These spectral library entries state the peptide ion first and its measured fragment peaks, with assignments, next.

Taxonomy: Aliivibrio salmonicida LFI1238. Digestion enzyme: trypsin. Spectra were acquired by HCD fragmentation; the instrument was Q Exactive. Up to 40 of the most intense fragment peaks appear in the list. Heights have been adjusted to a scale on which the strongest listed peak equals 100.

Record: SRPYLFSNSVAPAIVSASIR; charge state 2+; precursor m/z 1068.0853
158.092 11 y1-NH3
169.097 21 int AP
173.128 9
175.119 71 y1
185.092 11
209.103 11
227.114 100 b2-NH3
233.128 27 int PY-CO
240.134 10 int APA
244.140 54 b2
261.123 32 int PY
271.176 11 y2-NH3
282.181 18 int PAI
358.208 13 y3-NH3
374.207 21 int PYL
487.230 11 b4-NH3
533.304 13 y5
600.314 11 b5-NH3
632.372 11 y6
913.546 39 y9
984.583 31 y10
1053.078 22
1059.079 30 precursor-H2O++
1059.579 61 precursor-NH3++
1083.651 13 y11
1151.584 14 b10
1170.684 16 y12
1194.626 12 a11
1222.621 44 b11
1284.726 13 y13
1371.759 26 y14
1386.783 21
1390.711 12 b13
1503.794 12 b14
1518.827 26 y15
1892.027 43 y18
1893.030 55 y18 isotope
1933.057 12 a19
1934.057 18 a19 isotope
1961.049 11 b19
Posterior probability: 99%

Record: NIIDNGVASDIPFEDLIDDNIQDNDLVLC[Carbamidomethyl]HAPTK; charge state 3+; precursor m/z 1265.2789
271.140 27 int NGV
282.181 23
287.098 31 int DNG
341.145 21
341.218 61 b3
343.161 23 int IDN
345.213 86 y3
369.137 29
374.171 42 int PFE
386.166 23 int DNGV
400.182 22 int IDNG
416.250 53 y4
440.177 23
454.228 19
456.245 20 b4
482.220 24 int LC[Carbamidomethyl]HA
489.198 100 int PFED
553.308 37 y5
574.287 25
602.282 57 int PFEDL
610.282 53 b6-NH3
627.309 33 b6
709.352 23 b7-NH3
713.339 51 y6
715.367 27 int PFEDLI
726.379 18 b7
826.423 78 y7
830.392 34
925.494 26 y8
945.418 23
1038.573 37 y9
1267.646 43 y11
1333.132 19 y23-NH3++
1341.639 61 y23++
1382.674 38 y12
1493.707 29 y13-NH3
1510.731 39 y13
1737.855 34 y15
1852.885 29 y16
1967.914 45 y17
Posterior probability: 99%

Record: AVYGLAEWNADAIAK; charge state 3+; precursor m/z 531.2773
110.072 13
120.081 53
129.102 40 y1-H2O
130.065 52
130.086 18 y1-NH3
132.081 10
136.076 80 Y immonium
143.118 100 a2
147.113 35 y1
157.134 21 int LA-CO
159.092 93 W immonium
170.060 12
171.113 40 b2
172.072 13
173.129 12
175.119 23
185.129 15 int LA
187.087 10
187.108 12
197.129 10
199.181 10
201.087 16 int AE
201.123 13 y2-NH3
218.150 35 y2
221.092 21 int YG
229.119 10
242.150 11 int GLA
244.166 10
258.108 10 int ADA
301.187 33
334.176 21 b3
371.192 14 int GLAE
372.151 15 int NADA
402.271 23 y4
517.298 23 y5
588.336 22 y6
636.347 19
702.380 26 y7
762.424 12
888.455 14 y8
Posterior probability: 99%

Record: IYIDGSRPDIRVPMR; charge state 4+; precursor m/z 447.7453
129.102 8
136.076 30 Y immonium
143.118 8
147.113 4
158.092 3 y1-NH3
171.149 7
175.119 19 y1
185.165 7
186.087 3
199.144 5
218.150 3
249.159 18 a2
251.150 7
253.166 4
277.154 3 b2
342.213 3
370.208 3
386.236 100 y6++
403.208 3 y3
428.571 4 y11+++
431.236 5
502.277 7 y4
504.608 4 y13+++
504.943 5 y13+++ isotope
513.242 12
519.276 3
537.310 3
558.963 7 y14+++
559.295 26
560.353 4
582.360 3
597.354 4
628.267 3
633.842 3 y11-NH3++
658.362 6
691.351 4 y12-NH3++
691.855 5 y12-NH3++ isotope
741.351 14
904.414 15
928.494 3
Posterior probability: 99%

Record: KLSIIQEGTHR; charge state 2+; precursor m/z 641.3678
92.176 5
101.108 10 a1
110.072 26 H immonium
129.102 100
129.107 3
130.086 5
136.075 3
147.113 15
155.118 3
171.113 4
173.031 2
173.128 9 int LS-CO
175.119 24 y1
197.165 14
201.123 4 int LS
204.134 3
223.155 10
224.175 5 b2-H2O
225.159 3 b2-NH3
242.186 5 b2
246.181 5
251.150 4
269.604 2
291.026 2
296.196 3
380.617 3
414.307 4
426.440 3
470.247 11 y4
520.777 4 y9++
577.318 4 y10++
599.289 4 y5
652.367 3
727.346 20 y6
840.435 17 y7
884.458 2
954.516 3
1040.552 21 y9
1070.495 3
1199.627 2
Posterior probability: 99%

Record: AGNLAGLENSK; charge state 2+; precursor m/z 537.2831
84.081 36 K-NH3 immonium
86.097 82 L/I immonium
87.056 84 N immonium
101.071 11 a2
110.072 25
120.081 11
129.066 25 b2
129.102 45 y1-H2O
130.086 17 y1-NH3
136.076 22
143.118 17
147.113 22 y1
149.045 17
155.082 12
167.055 30
172.072 14
175.119 14
200.139 26
223.063 12
223.108 84
228.134 10
234.145 15 y2
239.095 13
243.109 98 b3
281.051 13
299.062 100
301.057 10
311.171 20
328.198 26 a4
344.976 10
348.187 18 y3
356.192 14 b4
359.028 10
382.208 23
410.204 10 b5-NH3
415.036 16
459.220 11 y4-H2O
477.230 13 y4
647.336 48 y6
718.372 45 y7
Posterior probability: 99%